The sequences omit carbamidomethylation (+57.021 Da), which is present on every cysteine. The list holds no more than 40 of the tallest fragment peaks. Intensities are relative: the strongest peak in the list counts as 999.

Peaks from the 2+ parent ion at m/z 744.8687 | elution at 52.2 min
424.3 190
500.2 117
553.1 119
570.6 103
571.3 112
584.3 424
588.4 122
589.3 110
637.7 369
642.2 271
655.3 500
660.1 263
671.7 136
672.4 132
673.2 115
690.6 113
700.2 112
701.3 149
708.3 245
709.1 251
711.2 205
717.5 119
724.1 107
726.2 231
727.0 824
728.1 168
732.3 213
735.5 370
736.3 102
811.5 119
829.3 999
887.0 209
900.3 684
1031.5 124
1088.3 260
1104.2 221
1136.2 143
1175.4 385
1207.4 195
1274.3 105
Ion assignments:
| m/z | ion |
|---|---|
| 424.3 | y4 |
| 584.3 | y5 |
| 655.3 | y6 |
| 829.3 | y8 |
| 900.3 | y9 |
| 1031.5 | y10 |
| 1088.3 | y11 |
| 1175.4 | y12 |
| 588.4 | y12++ |
| 1274.3 | y13 |
| 637.7 | y13++ |
| 660.1 | b7 |
| 1207.4 | b13 |
| 571.3 | b6-H2O |
| 642.2 | b7-H2O |
| 735.5 | precursor-H2O++ |
Candidate: TLVSGMASSACAATR[Label:13C(6)] (confidence 99%)
Modifications: a heavy SILAC label on R15
Theoretical neutral mass: 1487.7168 Da
Precursor mass error: +4.1 ppm
Cleavages seen: 10 of 14
From protein: Perilipin-4 (Plin4, O88492)
Position in protein: 1155-1169
Organism: Mus musculus

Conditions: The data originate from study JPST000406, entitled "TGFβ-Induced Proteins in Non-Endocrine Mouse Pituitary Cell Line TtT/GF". The sample was obtained from Mus musculus. Recorded for this sample: strain: TtT/GF; material: cultured cells; silac mix: vehicle (light) and SB431542 TGFβ receptor I inhibitor (heavy); fraction: fraction 21. Proteolytic enzyme: trypsin. Mass spectrometer: LTQ Orbitrap. Expect fragment mass errors of up to 0.5 m/z.